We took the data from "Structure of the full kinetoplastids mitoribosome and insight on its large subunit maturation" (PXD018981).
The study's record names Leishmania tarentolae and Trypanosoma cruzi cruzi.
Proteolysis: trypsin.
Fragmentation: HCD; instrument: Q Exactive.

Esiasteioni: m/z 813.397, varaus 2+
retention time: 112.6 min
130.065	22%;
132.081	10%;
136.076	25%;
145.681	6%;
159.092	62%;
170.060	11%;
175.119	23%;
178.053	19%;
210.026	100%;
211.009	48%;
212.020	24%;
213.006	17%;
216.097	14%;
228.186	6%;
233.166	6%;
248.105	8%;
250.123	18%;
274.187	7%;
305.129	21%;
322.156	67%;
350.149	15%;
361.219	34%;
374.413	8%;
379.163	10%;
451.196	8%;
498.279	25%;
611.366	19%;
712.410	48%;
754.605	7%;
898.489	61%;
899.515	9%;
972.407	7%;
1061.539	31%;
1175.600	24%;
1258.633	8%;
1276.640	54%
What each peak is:
175.119: y1 +R
274.187: y2 +V
361.219: y3 +S
498.279: y4 +H
611.366: y5 +L
712.410: y6 +T
898.489: y7 +W
1061.539: y8 +Y
1175.600: y9 +N
1276.640: y10 +T
350.149: b2 +WY
451.196: b3 +T
1258.633: y10-H2O
322.156: a2
216.097: internal-TN
379.163: internal-YTN
136.076: Y immonium
159.092: W immonium
Peptide call: WYTNYWTLHSVR
ID confidence: 0.99
Other contenders: -
Elemental formula: C78H104N20O19
Theoretical neutral mass: 1624.7787 Da
Bond coverage: 10 of 11
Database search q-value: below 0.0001
Neutral mass: 1624.779 Da